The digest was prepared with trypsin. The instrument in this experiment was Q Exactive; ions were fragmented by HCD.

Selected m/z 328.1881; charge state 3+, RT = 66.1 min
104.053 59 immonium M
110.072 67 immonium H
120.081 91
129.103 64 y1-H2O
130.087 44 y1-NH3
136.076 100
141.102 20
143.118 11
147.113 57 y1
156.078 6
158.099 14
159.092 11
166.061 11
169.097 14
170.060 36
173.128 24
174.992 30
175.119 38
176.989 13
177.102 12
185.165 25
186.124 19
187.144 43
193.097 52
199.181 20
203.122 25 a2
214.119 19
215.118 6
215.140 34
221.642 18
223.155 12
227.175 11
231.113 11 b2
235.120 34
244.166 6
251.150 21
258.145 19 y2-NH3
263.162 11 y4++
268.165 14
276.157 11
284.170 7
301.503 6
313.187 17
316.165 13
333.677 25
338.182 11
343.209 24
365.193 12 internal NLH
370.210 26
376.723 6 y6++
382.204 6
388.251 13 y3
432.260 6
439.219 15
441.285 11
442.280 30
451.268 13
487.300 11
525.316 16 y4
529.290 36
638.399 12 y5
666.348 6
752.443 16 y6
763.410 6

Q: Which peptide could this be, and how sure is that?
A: MVNLHIQK
Posterior probability: 0.99
Also possible: none in contention

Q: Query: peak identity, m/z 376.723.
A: mz=376.723; ion=y6++; description=the last 6 residues (NLHIQK), charge 2+

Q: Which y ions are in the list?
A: y1, y3, y4, y5 and y6.